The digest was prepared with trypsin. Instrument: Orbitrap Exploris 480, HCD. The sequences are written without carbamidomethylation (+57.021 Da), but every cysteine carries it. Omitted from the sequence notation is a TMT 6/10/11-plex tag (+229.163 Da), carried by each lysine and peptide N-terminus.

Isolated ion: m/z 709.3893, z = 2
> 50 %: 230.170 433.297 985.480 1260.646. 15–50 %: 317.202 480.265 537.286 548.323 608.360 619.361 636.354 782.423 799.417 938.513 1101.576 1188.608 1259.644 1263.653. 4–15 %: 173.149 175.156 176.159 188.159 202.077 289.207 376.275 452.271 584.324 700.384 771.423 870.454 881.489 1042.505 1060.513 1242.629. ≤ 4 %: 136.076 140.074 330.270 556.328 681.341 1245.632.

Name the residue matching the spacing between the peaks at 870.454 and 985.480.
It works out to 115.026, which fits aspartate (D) (residue mass 115.027).

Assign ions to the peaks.
y1 +K = 376.275, y2 +G = 433.297, y3 +D = 548.323, y4 +A = 619.361, y5 +Y = 782.423, y6 +V = 881.489, y7 +G = 938.513, y8 +Y = 1101.576, b1 +S = 317.202, b2 +Y = 480.265, b3 +G = 537.286, b4 +V = 636.354, b5 +Y = 799.417, b6 +A = 870.454, b7 +D = 985.480, b8 +G = 1042.505, a1 = 289.207, a2 = 452.271, a4 = 608.360, a5 = 771.423, precursor-18^2+ = 700.384, imm. Y = 136.076, intact tag = 230.170

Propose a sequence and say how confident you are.
* SYGVYADGK (confidence 99%)